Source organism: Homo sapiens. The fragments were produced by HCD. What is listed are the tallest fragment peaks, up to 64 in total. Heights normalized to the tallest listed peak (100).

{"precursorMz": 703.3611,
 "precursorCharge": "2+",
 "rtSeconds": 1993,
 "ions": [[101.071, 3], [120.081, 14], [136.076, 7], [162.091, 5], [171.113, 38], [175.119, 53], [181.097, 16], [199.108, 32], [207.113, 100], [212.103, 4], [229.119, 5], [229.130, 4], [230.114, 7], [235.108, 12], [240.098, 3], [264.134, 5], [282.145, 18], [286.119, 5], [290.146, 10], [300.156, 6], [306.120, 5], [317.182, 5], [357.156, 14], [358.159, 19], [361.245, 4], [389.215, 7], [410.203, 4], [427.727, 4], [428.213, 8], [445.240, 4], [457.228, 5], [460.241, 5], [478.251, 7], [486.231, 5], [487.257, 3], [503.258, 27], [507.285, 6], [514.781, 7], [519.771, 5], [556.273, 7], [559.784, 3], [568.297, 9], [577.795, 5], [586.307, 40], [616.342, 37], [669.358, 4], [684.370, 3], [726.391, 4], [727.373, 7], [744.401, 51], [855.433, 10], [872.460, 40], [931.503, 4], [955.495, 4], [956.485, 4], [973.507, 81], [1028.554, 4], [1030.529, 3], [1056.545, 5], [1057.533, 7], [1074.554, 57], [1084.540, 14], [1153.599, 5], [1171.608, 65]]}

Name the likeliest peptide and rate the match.
SFPTTQQLNVDR
ID confidence: 99%

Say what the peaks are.
- y1, 175.119
- y2, 290.146
- y3, 389.215
- y4, 503.258
- y5, 616.342
- y6, 744.401
- y7, 872.460
- y8, 973.507
- y8++, 487.257
- y9, 1074.554
- y10, 1171.608
- y10++, 586.307
- b2, 235.108
- y4-NH3, 486.231
- y6-H2O, 726.391
- y6-NH3, 727.373
- y7-NH3, 855.433
- y7-H2O++, 427.727
- y8-H2O, 955.495
- y8-NH3, 956.485
- y8-H2O++, 478.251
- y9-H2O, 1056.545
- y9-NH3, 1057.533
- y10-H2O, 1153.599
- y10-NH3++, 577.795
- a2, 207.113
- int PT-CO, 171.113
- int PT-H2O, 181.097
- int PT, 199.108
- int TQ-H2O, 212.103
- int TQ, 230.114
- int PTT-H2O, 282.145
- int PTT, 300.156
- int PTTQ, 428.213
- int PTTQQ, 556.273
- int PTTQQL, 669.358
- imm(Q), 101.071
- imm(F), 120.081

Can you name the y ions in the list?
y1, y2, y3, y4, y5, y6, y7, y8, y9 and y10.